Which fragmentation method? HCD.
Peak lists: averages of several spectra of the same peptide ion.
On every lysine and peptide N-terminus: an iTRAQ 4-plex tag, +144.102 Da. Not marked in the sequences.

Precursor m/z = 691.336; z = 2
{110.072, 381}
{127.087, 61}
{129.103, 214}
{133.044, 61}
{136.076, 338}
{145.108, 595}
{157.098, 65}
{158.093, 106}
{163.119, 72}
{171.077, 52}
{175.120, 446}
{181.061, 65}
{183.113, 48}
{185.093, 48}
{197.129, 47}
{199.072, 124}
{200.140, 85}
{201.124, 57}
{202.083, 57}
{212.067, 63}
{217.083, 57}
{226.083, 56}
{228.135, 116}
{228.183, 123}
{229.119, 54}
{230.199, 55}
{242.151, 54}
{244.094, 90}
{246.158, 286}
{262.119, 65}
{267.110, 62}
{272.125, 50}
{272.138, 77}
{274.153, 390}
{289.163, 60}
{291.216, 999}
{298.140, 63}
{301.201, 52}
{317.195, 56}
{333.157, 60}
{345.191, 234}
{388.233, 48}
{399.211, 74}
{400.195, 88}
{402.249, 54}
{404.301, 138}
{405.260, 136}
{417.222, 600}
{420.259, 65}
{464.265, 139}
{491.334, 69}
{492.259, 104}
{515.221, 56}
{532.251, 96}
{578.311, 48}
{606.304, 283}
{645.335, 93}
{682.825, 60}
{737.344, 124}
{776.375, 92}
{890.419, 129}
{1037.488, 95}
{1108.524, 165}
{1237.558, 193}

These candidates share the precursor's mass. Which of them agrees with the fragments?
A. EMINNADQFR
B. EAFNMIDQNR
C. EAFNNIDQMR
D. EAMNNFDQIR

Choice B, EAFNMIDQNR. How many b and y ions match? 3 for A, 14 for B, 9 for C and 5 for D.

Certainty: 0.99
Matched peaks: 417.222 = y3, 145.108 = intact tag, 175.120 = y1, 274.153 = b1, 246.158 = a1, 606.304 = b4, 345.191 = b2, 1108.524 = y9, 464.265 = a3, 890.419 = y7, 737.344 = b5, 158.093 = y1-NH3, 492.259 = b3, 532.251 = y4, 1037.488 = y8, 645.335 = y5, 776.375 = y6, 244.094 = int. DQ, 400.195 = y3-NH3, 272.138 = y2-NH3, 399.211 = y3-H2O, 262.119 = int. FN, 289.163 = y2, 682.825 = p-NH3 2+, 333.157 = int. AFN, 201.124 = int. ID-CO, 515.221 = y4-NH3, 317.195 = a2, 229.119 = int. ID, 578.311 = a4